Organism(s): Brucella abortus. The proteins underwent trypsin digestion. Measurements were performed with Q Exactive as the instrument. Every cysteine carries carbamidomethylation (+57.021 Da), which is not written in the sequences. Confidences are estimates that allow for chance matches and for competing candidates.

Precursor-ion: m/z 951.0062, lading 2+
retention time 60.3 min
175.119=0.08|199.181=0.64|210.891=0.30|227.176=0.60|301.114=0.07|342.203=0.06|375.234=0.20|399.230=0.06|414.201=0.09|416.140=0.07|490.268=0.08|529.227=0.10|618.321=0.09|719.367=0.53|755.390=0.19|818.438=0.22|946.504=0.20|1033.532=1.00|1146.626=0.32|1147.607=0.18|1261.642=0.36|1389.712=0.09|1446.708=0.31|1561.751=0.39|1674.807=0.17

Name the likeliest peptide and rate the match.
ILIDGQDISQVTQDSLR 99%

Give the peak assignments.
y1 at 175.119 | a2 at 199.181 | b2 at 227.176 | DGQ internal at 301.114 | LID internal at 342.203 | y3 at 375.234 | IDGQ internal at 414.201 | DGQD internal at 416.140 | y4 at 490.268 | y5 at 618.321 | y6 at 719.367 | b7 at 755.390 | y7 at 818.438 | y8 at 946.504 | y9 at 1033.532 | y10 at 1146.626 | y11 at 1261.642 | y12 at 1389.712 | y13 at 1446.708 | y14 at 1561.751 | y15 at 1674.807

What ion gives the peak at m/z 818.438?
m/z 818.438 represents y7, namely the last 7 residues (VTQDSLR), charge 1+.

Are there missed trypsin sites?
Missed sites: 0.